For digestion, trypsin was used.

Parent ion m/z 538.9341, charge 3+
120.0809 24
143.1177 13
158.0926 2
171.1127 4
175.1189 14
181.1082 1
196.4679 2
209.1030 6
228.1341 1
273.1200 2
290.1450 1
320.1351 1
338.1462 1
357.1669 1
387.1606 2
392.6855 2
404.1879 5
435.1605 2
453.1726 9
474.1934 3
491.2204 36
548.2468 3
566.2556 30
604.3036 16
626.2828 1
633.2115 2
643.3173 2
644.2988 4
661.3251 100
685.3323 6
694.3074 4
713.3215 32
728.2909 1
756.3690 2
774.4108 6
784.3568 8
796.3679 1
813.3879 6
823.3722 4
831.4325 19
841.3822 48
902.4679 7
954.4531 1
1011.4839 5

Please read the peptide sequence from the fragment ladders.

The uncharged mass of the precursor at m/z 538.9341 (3+) is 1613.780 Da.

y series, C-terminal end first, starting from the mass of water plus a proton (19.018):
y1 175.1189: +156.1011 = R
y2 290.1450: +115.0261 = D
y3 404.1879: +114.0429 = N
y4 491.2204: +87.0325 = S
y5 604.3036: +113.0832 = L/I
y6 661.3251: +57.0215 = G
y7 774.4108: +113.0857 = L/I
y8 831.4325: +57.0217 = G
y9 902.4679: +71.0354 = A
MH+ - last y ion: 712.32 = a gap, not read here

b ladder, starting at 1.007 for a proton, read from the N-terminus:
b2 209.1030: +208.0957 = a gap that may be A + H (this step gives no order)
b3 338.1462: +129.0432 = E
b4 453.1726: +115.0264 = D
b5 566.2556: +113.0830 = L/I
b6 713.3215: +147.0659 = F
b7 784.3568: +71.0353 = A
b8 841.3822: +57.0254 = G
b10 1011.4839: +170.1017 = a gap that may be A + V, or G + L/I (this step gives no order)

So far the sequence reads [208.0957]EDLFAGLGLSNDR, with masses in place of the unread parts. Each L may be isoleucine.

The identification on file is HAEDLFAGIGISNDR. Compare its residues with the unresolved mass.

HA accounts for the 208.0957 gap (calc. 208.096).
Its calculated mass is 1613.780 Da, and the precursor gives 1613.780.

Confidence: 99%
Fragment ions: {"120.0809": "imm F", "143.1177": "GI-CO internal", "158.0926": "y1-NH3", "171.1127": "GI internal", "175.1189": "y1", "181.1082": "a2", "209.1030": "b2", "228.1341": "GIG internal", "273.1200": "y2-NH3", "290.1450": "y2", "320.1351": "b3-H2O", "338.1462": "b3", "357.1669": "b6^2+", "387.1606": "y3-NH3", "392.6855": "b7^2+", "404.1879": "y3", "435.1605": "b4-H2O", "453.1726": "b4", "474.1934": "y4-NH3", "491.2204": "y4", "548.2468": "b5-H2O", "566.2556": "b5", "604.3036": "y5", "643.3173": "y6-H2O", "644.2988": "y6-NH3", "661.3251": "y6", "685.3323": "a6", "713.3215": "b6", "756.3690": "a7", "774.4108": "y7", "784.3568": "b7", "813.3879": "a8", "823.3722": "b8-H2O", "831.4325": "y8", "841.3822": "b8", "902.4679": "y9", "1011.4839": "b10"}